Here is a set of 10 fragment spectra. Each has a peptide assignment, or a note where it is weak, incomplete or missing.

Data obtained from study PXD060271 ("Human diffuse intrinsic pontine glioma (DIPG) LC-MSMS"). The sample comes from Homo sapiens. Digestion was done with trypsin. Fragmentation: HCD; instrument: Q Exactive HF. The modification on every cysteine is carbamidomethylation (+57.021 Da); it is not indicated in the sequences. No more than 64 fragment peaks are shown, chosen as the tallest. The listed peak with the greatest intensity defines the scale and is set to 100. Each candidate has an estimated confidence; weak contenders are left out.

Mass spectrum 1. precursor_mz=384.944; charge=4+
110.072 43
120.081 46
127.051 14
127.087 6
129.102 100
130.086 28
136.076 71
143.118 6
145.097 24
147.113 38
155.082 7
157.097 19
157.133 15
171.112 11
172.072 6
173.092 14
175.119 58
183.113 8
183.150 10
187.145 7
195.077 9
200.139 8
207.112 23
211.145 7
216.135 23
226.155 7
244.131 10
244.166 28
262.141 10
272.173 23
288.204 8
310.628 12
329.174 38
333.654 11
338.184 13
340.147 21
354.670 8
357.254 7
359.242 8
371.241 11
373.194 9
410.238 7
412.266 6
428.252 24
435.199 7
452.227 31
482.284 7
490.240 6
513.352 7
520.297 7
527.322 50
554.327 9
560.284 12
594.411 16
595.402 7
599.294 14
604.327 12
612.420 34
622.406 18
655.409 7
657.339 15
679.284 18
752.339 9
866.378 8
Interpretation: AYANHMINNHVPR (confidence 0.90)
Assignments:
| m/z | ion |
|---|---|
| 110.072 | imm. H |
| 136.076 | imm. Y |
| 175.119 | y1+ |
| 207.112 | a2+ |
| 272.173 | y2+ |
| 371.241 | y3+ |
| 373.194 | y9+++ |

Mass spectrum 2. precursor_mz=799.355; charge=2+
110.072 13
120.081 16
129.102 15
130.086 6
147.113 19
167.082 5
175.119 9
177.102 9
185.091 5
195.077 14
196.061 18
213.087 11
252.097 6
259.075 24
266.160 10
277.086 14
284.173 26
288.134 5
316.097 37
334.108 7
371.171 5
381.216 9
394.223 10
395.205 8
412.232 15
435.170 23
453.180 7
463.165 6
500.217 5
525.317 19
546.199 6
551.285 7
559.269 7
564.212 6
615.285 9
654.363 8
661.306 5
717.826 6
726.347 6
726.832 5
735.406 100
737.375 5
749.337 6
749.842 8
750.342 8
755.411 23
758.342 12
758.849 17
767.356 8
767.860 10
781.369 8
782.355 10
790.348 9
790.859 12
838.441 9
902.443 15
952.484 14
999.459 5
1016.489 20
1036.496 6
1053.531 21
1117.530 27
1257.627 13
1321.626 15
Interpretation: EM[+15.9949]GFTNM[+15.9949]TEIQHK (confidence 0.99)
Assignments:
| m/z | ion |
|---|---|
| 110.072 | imm. H |
| 120.081 | imm. F |
| 129.102 | y1-H2O+ |
| 130.086 | y1-NH3+ |
| 147.113 | y1+ |
| 213.087 | b2-CH4SO+ |
| 259.075 | b2-H2O+ |
| 266.160 | y2-H2O+ |
| 277.086 | b2+ |
| 284.173 | y2+ |
| 316.097 | b3-H2O+ |
| 334.108 | b3+ |
| 394.223 | y3-H2O+ |
| 395.205 | y3-NH3+ |
| 412.232 | y3+ |
| 453.180 | M[+15.9949]GFT internal |
| 463.165 | b4-H2O+ |
| 525.317 | y4+ |
| 559.269 | y9++ |
| 564.212 | b5-H2O+ |
| 654.363 | y5+ |
| 755.411 | y6+ |
| 767.356 | precursor-CH4SO++ |
| 767.860 | precursor-CH4SO++ isotope |
| 790.348 | precursor-H2O++ |
| 838.441 | y7-CH4SO+ |
| 902.443 | y7+ |
| 952.484 | y8-CH4SO+ |
| 999.459 | y8-NH3+ |
| 1016.489 | y8+ |
| 1053.531 | y9-CH4SO+ |
| 1117.530 | y9+ |
| 1257.627 | y11-CH4SO+ |
| 1321.626 | y11+ |

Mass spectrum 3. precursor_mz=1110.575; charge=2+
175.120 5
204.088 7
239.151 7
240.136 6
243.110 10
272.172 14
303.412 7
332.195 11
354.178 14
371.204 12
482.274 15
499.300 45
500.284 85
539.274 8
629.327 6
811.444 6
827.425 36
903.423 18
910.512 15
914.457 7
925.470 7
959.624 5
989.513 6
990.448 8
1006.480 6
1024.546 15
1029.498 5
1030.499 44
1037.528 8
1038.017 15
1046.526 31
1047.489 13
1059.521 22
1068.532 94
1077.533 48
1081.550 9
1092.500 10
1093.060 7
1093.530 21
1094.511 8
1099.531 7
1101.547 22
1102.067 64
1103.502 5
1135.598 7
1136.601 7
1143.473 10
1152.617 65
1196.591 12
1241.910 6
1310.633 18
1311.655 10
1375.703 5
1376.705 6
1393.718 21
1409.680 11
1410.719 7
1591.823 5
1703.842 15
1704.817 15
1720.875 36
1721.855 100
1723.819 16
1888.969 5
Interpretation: KNQKPSQVNGAPGSPTEPAGQK (confidence 0.99)
Assignments:
| m/z | ion |
|---|---|
| 243.110 | NQ internal |
| 332.195 | y3+ |
| 354.178 | b3-NH3+ |
| 371.204 | b3+ |
| 482.274 | b4-NH3+ |
| 499.300 | b4+ |
| 500.284 | y5+ |
| 629.327 | y6+ |
| 811.444 | b7+ |
| 827.425 | y8+ |
| 910.512 | b8+ |
| 914.457 | y9+ |
| 925.470 | y19++ |
| 989.513 | y20++ |
| 1024.546 | b9+ |
| 1037.528 | b21++ |
| 1038.017 | y21-NH3++ |
| 1046.526 | y21++ |
| 1068.532 | y11+ |
| 1102.067 | precursor-NH3++ |
| 1135.598 | b11-NH3+ |
| 1136.601 | b11-NH3+ isotope |
| 1152.617 | b11+ |
| 1196.591 | y13+ |
| 1310.633 | y14+ |
| 1375.703 | b14-H2O+ |
| 1376.705 | b14-NH3+ |
| 1393.718 | b14+ |
| 1591.823 | b16+ |
| 1703.842 | b17-NH3+ |
| 1704.817 | y18-NH3+ |
| 1720.875 | b17+ |
| 1721.855 | y18+ |
| 1888.969 | b19+ |

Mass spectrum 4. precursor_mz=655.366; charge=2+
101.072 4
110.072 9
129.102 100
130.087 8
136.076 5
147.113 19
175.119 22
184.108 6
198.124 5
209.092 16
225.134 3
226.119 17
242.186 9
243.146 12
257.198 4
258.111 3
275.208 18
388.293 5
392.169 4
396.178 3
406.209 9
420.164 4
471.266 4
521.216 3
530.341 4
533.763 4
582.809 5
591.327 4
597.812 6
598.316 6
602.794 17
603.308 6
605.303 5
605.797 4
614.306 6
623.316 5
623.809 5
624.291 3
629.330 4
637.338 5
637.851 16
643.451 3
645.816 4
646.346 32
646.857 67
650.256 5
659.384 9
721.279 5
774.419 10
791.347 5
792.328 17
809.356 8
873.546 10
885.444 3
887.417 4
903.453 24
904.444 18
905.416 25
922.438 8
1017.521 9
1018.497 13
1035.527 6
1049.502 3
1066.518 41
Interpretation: QGNHTEAALLKK (confidence 0.99)
Assignments:
| m/z | ion |
|---|---|
| 101.072 | a1+ |
| 110.072 | imm. H |
| 129.102 | y1-H2O+ |
| 130.087 | y1-NH3+ |
| 147.113 | y1+ |
| 257.198 | y2-H2O+ |
| 275.208 | y2+ |
| 388.293 | y3+ |
| 396.178 | b8-H2O++ |
| 420.164 | b4-NH3+ |
| 521.216 | b5-NH3+ |
| 643.451 | y6+ |
| 646.857 | precursor-NH3++ |
| 650.256 | b6-NH3+ |
| 791.347 | b8-H2O+ |
| 792.328 | b8-NH3+ |
| 809.356 | b8+ |
| 873.546 | y8+ |
| 905.416 | b9-NH3+ |
| 922.438 | b9+ |
| 1017.521 | b10-H2O+ |
| 1018.497 | b10-NH3+ |
| 1035.527 | b10+ |

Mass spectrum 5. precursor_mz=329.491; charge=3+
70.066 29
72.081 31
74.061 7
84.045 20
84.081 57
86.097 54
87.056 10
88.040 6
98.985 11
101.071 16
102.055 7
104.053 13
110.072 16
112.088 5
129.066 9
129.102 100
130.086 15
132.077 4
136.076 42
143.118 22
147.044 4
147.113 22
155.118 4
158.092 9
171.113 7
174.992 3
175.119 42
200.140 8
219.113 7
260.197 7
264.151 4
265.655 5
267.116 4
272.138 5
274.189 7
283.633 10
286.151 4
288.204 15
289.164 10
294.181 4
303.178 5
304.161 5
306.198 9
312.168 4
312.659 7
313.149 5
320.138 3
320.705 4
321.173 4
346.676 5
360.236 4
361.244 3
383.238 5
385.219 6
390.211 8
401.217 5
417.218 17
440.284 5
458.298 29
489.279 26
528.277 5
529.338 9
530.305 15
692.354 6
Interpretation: YMDGHHVK (confidence 0.95)
Assignments:
| m/z | ion |
|---|---|
| 72.081 | imm. V |
| 74.061 | y1++ |
| 84.081 | imm. K-NH3 |
| 88.040 | imm. D |
| 104.053 | imm. M |
| 110.072 | imm. H |
| 129.102 | y1-H2O+ |
| 130.086 | y1-NH3+ |
| 136.076 | imm. Y |
| 147.113 | y1+ |
| 267.116 | a2+ |
| 289.164 | y5++ |
| 346.676 | y6++ |
| 383.238 | y3+ |
| 692.354 | y6+ |

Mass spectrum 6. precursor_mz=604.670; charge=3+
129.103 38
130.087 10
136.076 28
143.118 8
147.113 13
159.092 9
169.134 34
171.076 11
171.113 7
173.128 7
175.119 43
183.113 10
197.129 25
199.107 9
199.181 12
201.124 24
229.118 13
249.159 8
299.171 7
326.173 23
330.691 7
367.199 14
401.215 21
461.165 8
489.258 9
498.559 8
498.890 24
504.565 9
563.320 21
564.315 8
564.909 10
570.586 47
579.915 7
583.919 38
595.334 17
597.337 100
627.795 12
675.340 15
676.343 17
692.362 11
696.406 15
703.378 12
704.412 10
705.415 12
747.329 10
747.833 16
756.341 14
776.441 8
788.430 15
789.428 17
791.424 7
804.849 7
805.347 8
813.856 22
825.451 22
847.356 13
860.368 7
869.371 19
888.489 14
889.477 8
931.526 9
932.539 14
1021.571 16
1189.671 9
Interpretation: EVPVPTPAPVEVPVPER (confidence 0.99)
Assignments:
| m/z | ion |
|---|---|
| 175.119 | y1+ |
| 201.124 | a2+ |
| 229.118 | b2+ |
| 299.171 | y5++ |
| 326.173 | b3+ |
| 367.199 | PTPA internal |
| 401.215 | y3+ |
| 563.320 | PVPTPA internal |
| 595.334 | y11++ |
| 597.337 | y5+ |
| 696.406 | y6+ |
| 791.424 | b8+ |
| 825.451 | y7+ |
| 888.489 | b9+ |
| 1021.571 | y9+ |
| 1189.671 | y11+ |

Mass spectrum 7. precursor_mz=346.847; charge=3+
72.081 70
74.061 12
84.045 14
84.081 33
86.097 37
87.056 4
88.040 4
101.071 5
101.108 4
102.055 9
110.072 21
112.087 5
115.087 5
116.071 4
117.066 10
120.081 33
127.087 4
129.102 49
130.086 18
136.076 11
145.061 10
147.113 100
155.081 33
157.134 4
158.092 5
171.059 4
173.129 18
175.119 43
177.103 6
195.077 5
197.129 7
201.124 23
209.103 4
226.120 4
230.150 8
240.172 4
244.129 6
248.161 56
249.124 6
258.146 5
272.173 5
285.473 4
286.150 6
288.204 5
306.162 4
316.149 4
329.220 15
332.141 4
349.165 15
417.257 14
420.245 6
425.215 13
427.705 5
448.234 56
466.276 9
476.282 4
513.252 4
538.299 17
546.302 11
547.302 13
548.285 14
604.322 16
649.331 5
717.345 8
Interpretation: LAHGFSNHR (confidence 0.75)
Assignments:
| m/z | ion |
|---|---|
| 86.097 | imm. L/I |
| 87.056 | imm. N |
| 110.072 | imm. H |
| 112.087 | imm. R-NH3 |
| 120.081 | imm. F |
| 157.134 | a2+ |
| 158.092 | y1-NH3+ |
| 175.119 | y1+ |
| 285.473 | y7+++ |
| 427.705 | y7++ |
| 513.252 | y4+ |
| 717.345 | y6+ |

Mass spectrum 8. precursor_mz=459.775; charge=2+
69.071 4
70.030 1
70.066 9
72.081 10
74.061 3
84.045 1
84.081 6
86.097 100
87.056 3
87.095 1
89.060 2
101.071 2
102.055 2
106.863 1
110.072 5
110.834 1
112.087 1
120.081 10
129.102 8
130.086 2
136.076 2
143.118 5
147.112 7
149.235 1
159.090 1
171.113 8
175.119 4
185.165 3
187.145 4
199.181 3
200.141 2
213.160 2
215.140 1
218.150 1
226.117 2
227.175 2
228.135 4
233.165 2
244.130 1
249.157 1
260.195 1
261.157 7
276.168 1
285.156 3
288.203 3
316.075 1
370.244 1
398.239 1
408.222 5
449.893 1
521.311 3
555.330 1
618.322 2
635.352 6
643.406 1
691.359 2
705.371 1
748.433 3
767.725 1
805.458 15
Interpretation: IGLNLFNK (confidence 0.99)
Assignments:
| m/z | ion |
|---|---|
| 84.081 | imm. K-NH3 |
| 86.097 | imm. L/I |
| 87.056 | imm. N |
| 120.081 | imm. F |
| 129.102 | y1-H2O+ |
| 130.086 | y1-NH3+ |
| 143.118 | a2+ |
| 147.112 | y1+ |
| 171.113 | b2+ |
| 200.141 | LN-CO internal |
| 228.135 | LN internal |
| 244.130 | y2-NH3+ |
| 261.157 | y2+ |
| 285.156 | GLN internal |
| 370.244 | a4+ |
| 398.239 | b4+ |
| 408.222 | y3+ |
| 521.311 | y4+ |
| 618.322 | y5-NH3+ |
| 635.352 | y5+ |
| 748.433 | y6+ |
| 805.458 | y7+ |

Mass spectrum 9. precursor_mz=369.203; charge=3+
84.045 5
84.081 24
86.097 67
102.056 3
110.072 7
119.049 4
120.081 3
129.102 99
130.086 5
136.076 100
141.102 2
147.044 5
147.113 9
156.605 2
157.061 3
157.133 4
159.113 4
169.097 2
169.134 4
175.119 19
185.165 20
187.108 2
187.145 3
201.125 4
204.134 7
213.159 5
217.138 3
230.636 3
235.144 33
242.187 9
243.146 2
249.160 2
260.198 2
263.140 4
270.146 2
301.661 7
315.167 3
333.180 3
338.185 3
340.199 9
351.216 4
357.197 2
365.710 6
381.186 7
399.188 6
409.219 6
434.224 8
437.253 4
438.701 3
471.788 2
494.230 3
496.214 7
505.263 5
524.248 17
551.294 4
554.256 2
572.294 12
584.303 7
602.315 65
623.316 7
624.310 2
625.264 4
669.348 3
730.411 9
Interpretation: KGGPPPPNWR (confidence 0.90)
Assignments:
| m/z | ion |
|---|---|
| 84.081 | imm. K-NH3 |
| 169.097 | b2-NH3+ |
| 175.119 | y1+ |
| 243.146 | b3+ |
| 340.199 | b4+ |
| 437.253 | b5+ |
| 572.294 | y4+ |
| 669.348 | y5+ |

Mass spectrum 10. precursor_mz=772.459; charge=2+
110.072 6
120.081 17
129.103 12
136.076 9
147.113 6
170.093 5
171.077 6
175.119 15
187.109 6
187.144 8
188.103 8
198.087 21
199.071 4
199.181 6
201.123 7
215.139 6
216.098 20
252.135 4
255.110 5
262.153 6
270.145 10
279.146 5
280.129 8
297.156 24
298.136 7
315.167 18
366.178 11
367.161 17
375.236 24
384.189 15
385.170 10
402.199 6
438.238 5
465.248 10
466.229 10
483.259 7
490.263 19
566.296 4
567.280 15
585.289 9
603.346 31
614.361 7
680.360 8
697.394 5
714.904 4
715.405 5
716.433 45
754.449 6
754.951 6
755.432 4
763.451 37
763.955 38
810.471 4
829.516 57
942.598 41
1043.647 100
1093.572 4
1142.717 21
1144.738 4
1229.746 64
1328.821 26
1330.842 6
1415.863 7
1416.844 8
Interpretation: QSVSVTLLILDISR (confidence 0.99)
Assignments:
| m/z | ion |
|---|---|
| 175.119 | y1+ |
| 187.109 | SV internal |
| 187.144 | TL-CO internal |
| 188.103 | a2+ |
| 198.087 | b2-H2O+ |
| 199.071 | b2-NH3+ |
| 201.123 | VT internal |
| 215.139 | TL internal |
| 216.098 | b2+ |
| 262.153 | y2+ |
| 297.156 | b3-H2O+ |
| 298.136 | b3-NH3+ |
| 315.167 | b3+ |
| 375.236 | y3+ |
| 384.189 | b4-H2O+ |
| 385.170 | b4-NH3+ |
| 402.199 | b4+ |
| 483.259 | b5-H2O+ |
| 490.263 | y4+ |
| 585.289 | b6-NH3+ |
| 603.346 | y5+ |
| 697.394 | b7-H2O+ |
| 715.405 | b7+ |
| 716.433 | y6+ |
| 763.451 | precursor-H2O++ |
| 763.955 | precursor-H2O++ isotope |
| 810.471 | b8-H2O+ |
| 829.516 | y7+ |
| 942.598 | y8+ |
| 1043.647 | y9+ |
| 1142.717 | y10+ |
| 1229.746 | y11+ |
| 1328.821 | y12+ |
| 1415.863 | y13+ |